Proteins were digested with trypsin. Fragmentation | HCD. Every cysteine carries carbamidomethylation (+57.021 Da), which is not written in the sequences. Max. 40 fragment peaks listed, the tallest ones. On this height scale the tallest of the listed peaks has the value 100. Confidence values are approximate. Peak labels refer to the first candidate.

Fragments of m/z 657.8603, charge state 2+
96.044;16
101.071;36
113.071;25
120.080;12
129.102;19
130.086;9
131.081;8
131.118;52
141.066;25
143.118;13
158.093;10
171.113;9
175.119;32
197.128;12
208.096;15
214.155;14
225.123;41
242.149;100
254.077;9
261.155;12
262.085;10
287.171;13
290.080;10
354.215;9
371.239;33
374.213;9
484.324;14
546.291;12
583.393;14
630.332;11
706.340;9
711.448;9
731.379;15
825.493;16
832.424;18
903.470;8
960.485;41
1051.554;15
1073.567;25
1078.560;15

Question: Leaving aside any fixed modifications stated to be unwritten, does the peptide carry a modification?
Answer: Modifications to report: none.

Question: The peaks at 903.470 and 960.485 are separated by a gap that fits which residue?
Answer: The match is glycine (G): gap 57.015, residue mass 57.021.

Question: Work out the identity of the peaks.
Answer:
* 101.071 = Q immonium
* 143.118 = internal IG-CO
* 158.093 = y1-NH3
* 171.113 = internal IG
* 175.119 = y1
* 214.155 = a2
* 225.123 = b2-NH3
* 242.149 = b2
* 374.213 = y3
* 630.332 = y5
* 731.379 = y6
* 832.424 = y7
* 903.470 = y8
* 960.485 = y9
* 1073.567 = y10

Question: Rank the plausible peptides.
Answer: LQIGATTQQAQR - 0.99